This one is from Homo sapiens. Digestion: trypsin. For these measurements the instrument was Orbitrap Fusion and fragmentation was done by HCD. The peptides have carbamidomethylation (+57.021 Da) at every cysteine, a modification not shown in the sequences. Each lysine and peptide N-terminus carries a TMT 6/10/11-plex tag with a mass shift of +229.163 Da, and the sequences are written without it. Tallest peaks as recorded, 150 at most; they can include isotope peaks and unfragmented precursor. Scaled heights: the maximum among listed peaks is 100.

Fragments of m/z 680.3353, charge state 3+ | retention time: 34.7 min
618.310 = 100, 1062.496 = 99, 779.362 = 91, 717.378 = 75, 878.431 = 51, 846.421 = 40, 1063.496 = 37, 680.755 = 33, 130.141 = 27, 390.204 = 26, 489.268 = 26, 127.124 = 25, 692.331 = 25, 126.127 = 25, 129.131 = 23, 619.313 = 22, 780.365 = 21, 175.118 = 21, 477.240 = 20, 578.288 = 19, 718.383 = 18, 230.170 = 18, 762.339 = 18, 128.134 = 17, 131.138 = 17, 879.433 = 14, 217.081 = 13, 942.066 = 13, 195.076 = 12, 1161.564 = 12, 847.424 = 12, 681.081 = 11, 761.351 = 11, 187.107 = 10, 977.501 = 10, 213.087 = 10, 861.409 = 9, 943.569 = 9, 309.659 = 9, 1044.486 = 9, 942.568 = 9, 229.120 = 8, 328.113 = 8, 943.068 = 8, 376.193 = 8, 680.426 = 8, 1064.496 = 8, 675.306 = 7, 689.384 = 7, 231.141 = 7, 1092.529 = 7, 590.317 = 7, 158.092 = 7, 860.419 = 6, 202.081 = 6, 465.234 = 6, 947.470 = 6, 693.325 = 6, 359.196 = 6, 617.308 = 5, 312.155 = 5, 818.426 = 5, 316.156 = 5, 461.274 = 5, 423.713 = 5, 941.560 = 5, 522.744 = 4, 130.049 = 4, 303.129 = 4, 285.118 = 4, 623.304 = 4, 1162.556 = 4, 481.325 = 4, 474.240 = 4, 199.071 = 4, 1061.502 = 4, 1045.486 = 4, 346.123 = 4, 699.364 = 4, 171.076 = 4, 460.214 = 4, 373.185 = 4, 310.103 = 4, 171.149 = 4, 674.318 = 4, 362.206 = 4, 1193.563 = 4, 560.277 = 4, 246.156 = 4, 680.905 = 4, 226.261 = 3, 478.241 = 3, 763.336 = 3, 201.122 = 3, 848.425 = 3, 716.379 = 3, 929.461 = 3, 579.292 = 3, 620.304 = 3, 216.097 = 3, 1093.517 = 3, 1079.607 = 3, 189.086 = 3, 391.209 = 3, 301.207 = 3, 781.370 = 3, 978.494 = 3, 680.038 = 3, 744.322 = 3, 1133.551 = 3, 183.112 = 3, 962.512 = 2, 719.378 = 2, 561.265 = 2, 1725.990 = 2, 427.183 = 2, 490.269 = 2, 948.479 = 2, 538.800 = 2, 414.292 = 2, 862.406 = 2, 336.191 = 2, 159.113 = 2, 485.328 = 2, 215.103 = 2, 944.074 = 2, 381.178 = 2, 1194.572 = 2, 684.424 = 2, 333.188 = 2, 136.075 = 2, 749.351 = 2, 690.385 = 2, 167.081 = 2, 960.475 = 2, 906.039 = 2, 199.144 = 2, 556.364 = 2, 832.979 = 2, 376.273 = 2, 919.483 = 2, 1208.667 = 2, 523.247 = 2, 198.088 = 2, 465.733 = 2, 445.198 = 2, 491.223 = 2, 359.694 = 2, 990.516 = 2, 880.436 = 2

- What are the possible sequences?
  CVEVETDVVSNTSGSAR
Posterior probability: 99%

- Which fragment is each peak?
  reporter ion	126.127
reporter ion	127.124
reporter ion	128.134
reporter ion	129.131
reporter ion	130.141
reporter ion	131.138
y1-NH3	158.092
internal VS-CO	159.113
internal TS-H2O	171.076
internal VV-CO	171.149
y1	175.118
internal VS	187.107
internal TS	189.086
internal NT-H2O	198.088
internal TD-H2O	199.071
internal VV	199.144
internal VE-CO	201.122
internal SN	202.081
internal DV	215.103
internal NT	216.097
internal TD	217.081
internal VE	229.120
whole tag	230.170
y2	246.156
internal SNT-H2O	285.118
internal SNT	303.129
internal ETD-H2O	328.113
y3	333.188
internal ETD	346.123
a1	362.206
y4-NH3	373.185
y8-H2O++	381.178
b1	390.204
b1 M+1	391.209
y5-NH3	460.214
a2	461.274
y5	477.240
y5 M+1	478.241
b2	489.268
b2 M+1	490.269
y6-H2O	560.277
y6-NH3	561.265
y6	578.288
y6 M+1	579.292
a3	590.317
b3	618.310
b3 M+1	619.313
y7-H2O	674.318
y7-NH3	675.306
a4	689.384
a4 M+1	690.385
y7	692.331
b4-H2O	699.364
b4	717.378
b4 M+1	718.383
y8-H2O	761.351
y8-NH3	762.339
y8-NH3 M+1	763.336
y8	779.362
y8 M+1	780.365
y8 M+2	781.370
a5	818.426
b5	846.421
b5 M+1	847.424
b5 M+2	848.425
y9-H2O	860.419
y9-NH3	861.409
y9-NH3 M+1	862.406
y9	878.431
y9 M+1	879.433
y9 M+2	880.436
b6-H2O	929.461
b6	947.470
b6 M+1	948.479
y10-NH3	960.475
y10	977.501
b7-H2O	1044.486
b7-H2O M+1	1045.486
b7	1062.496
b7 M+1	1063.496
b7 M+2	1064.496
y11	1092.529
b8	1161.564
y12	1193.563
y12 M+1	1194.572

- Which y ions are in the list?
  y1, y2, y3, y5, y6, y7, y8, y9, y10, y11 and y12.

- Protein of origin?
  Exosome complex component RRP42 (EXOSC7, Q15024), residues 34 to 50.